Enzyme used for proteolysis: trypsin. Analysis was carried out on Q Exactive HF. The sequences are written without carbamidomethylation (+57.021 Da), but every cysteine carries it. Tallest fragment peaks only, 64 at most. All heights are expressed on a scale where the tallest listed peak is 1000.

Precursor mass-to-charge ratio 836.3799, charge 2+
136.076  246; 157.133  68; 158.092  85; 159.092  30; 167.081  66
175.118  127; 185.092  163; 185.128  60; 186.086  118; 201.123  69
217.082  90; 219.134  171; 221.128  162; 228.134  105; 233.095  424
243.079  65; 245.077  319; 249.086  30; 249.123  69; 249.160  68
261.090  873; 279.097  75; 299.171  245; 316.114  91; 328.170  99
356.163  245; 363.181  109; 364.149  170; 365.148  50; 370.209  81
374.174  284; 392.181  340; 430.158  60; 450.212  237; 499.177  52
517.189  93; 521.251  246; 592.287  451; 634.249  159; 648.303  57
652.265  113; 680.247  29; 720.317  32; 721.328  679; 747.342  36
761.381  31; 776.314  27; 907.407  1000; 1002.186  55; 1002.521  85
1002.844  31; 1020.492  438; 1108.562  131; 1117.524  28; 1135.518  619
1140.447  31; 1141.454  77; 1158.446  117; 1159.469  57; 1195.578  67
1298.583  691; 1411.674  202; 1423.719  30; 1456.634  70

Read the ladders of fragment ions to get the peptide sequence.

The precursor, m/z 836.3799 with charge state 2+, has neutral mass 1670.745 Da.

y ladder, starting at 19.018 for water plus a proton, read from the C-terminus:
y1 175.118: +156.100 = R
y3 363.181: +188.063 = a gap that could be G + M, or S + T
y4 450.212: +87.031 = S
y5 521.251: +71.039 = A
y6 592.287: +71.036 = A
y7 721.328: +129.041 = E
y8 907.407: +186.079 = W
y9 1020.492: +113.085 = L/I
y10 1135.518: +115.026 = D
y11 1298.583: +163.065 = Y
y12 1411.674: +113.091 = L/I
MH+ minus the last y ion: 260.08 = a gap that could be E + M

b ladder, read from the N-terminal end, beginning with a proton (1.007):
b2 261.090: +260.083 = a gap that could be E + M
b3 374.174: +113.084 = L/I
b5 652.265: +278.091 = a gap that could be D + Y, or F + M, or M + M(+15.99)

Partial sequence: {260.083}LYDLWEAAS{188.063}R. Read L as L or I.

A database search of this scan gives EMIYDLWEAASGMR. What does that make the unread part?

The gap of 260.083 is EM, calculated 260.083.
The gap of 188.063 is GM, calculated 188.062.
The whole peptide comes to 1670.743 Da, against 1670.745 measured.

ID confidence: 0.99
Ion assignments: 175.118 is y(1), 363.181 is y(3), 450.212 is y(4), 521.251 is y(5), 592.287 is y(6), 721.328 is y(7), 907.407 is y(8), 1020.492 is y(9), 1135.518 is y(10), 1298.583 is y(11), 1411.674 is y(12), 261.090 is b(2), 374.174 is b(3), 652.265 is b(5), 158.092 is y(1)-NH3, 243.079 is b(2)-H2O, 356.163 is b(3)-H2O, 634.249 is b(5)-H2O, 747.342 is b(6)-H2O, 233.095 is a(2), 279.097 is internal-YD, 392.181 is internal-IYD, 136.076 is Imm-Y, 159.092 is Imm-W